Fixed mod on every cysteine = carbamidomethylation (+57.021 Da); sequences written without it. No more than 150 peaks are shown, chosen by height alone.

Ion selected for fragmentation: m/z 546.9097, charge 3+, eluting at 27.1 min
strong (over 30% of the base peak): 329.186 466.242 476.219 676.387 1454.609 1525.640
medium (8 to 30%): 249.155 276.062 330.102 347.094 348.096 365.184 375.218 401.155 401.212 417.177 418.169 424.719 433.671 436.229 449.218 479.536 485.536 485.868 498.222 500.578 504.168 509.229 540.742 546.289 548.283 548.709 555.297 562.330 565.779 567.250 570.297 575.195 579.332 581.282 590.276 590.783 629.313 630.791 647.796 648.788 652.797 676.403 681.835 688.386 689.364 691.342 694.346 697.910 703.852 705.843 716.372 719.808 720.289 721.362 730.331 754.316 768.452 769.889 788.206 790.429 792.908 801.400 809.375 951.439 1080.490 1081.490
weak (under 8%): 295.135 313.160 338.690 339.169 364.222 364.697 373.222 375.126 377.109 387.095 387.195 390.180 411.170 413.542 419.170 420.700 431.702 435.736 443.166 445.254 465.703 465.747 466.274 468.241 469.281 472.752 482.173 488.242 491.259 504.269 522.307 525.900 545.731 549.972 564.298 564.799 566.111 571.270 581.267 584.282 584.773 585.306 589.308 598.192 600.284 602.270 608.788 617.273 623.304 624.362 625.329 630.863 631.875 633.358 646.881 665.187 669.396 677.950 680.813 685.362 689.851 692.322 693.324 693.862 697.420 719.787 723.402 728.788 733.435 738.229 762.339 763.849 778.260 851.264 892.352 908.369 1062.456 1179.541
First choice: IACDVECN(deam)PLHGPR
How sure: 0.99
Modifications: deamidation on N8 | Formula: C67H107N21O23S2 | Calculated monoisotopic mass: 1637.7290 Da | Intensity explained: 35% | Neutral mass: 1637.707 Da
What each peak is:
329.186,y3
338.690,y6(2+)
449.218,y4-NH3
466.242,y4
476.219,y8(2+)
485.536,y12(3+)
485.868,y12(3+) iso1
504.168,CDVE internal
540.742,y9(2+)
579.332,y5
581.282,y10-H2O(2+)
590.276,y10(2+)
590.783,y10(2+) iso1
647.796,y11(2+)
676.387,y6
754.316,y13-H2O(2+)
951.439,y8
1062.456,y9-H2O
1080.490,y9
1081.490,y9 iso1
1179.541,y10
1454.609,y12
1525.640,y13

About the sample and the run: Protease used: trypsin.